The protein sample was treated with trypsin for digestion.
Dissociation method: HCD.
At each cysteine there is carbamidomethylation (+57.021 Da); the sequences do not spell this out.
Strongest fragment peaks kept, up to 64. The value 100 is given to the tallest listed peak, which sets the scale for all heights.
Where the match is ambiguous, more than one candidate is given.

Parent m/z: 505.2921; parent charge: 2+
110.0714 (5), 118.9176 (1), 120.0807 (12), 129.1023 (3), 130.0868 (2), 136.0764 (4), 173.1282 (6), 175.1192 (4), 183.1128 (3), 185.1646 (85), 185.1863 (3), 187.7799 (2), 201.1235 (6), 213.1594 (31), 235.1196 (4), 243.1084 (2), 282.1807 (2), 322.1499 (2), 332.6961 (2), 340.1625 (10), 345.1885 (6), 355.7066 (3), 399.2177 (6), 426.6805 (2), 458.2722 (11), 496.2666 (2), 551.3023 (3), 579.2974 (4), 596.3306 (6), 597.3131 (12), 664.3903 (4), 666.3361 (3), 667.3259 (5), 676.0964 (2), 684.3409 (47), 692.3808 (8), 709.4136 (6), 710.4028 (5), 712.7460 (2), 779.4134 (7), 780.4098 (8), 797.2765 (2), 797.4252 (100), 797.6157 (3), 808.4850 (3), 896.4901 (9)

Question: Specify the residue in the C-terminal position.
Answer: The residue is serine (S).

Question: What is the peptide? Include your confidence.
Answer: {"LVLSTRPHS": "high"}

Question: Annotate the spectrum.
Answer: 243.11 y2, 340.16 y3, 496.27 y4, 597.31 y5, 684.34 y6, 797.43 y7, 399.22 y7 2+, 896.49 y8, 213.16 b2, 322.15 y3-H2O, 579.30 y5-H2O, 666.34 y6-H2O, 667.33 y6-NH3, 779.41 y7-H2O, 780.41 y7-NH3, 185.16 a2, 173.13 internal LS-CO, 183.11 internal LS-H2O, 201.12 internal LS, 235.12 internal PH, 345.19 internal STR, 458.27 internal LSTR, 110.07 H immonium